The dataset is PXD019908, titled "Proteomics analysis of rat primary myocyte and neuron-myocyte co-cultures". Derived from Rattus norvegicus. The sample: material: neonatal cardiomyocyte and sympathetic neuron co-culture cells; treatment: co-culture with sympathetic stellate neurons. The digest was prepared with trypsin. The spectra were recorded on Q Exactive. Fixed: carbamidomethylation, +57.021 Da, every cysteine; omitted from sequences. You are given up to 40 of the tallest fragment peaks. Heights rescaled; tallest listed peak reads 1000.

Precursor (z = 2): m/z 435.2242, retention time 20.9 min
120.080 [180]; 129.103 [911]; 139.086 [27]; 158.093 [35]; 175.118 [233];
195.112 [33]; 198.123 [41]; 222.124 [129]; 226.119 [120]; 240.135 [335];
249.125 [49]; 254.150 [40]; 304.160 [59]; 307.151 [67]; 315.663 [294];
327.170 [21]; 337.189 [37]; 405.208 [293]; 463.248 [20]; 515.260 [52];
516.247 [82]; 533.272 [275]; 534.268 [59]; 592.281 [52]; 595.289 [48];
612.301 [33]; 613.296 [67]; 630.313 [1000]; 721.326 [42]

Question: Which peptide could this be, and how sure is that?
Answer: {"(-17.03)-QKPQTER": "90%"}

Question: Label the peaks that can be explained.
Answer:
mz,ion
158.09,y(1)-NH3+
175.12,y(1)+
198.12,int. PQ-CO
222.12,b(2)-H2O+
226.12,int. PQ
240.14,b(2)+
304.16,y(2)+
307.15,y(5)-NH3++
315.66,y(5)++
337.19,b(3)+
405.21,y(3)+
515.26,y(4)-H2O+
516.25,y(4)-NH3+
533.27,y(4)+
612.30,y(5)-H2O+
613.30,y(5)-NH3+
630.31,y(5)+

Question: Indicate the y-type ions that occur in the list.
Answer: y1, y2, y3, y4 and y5.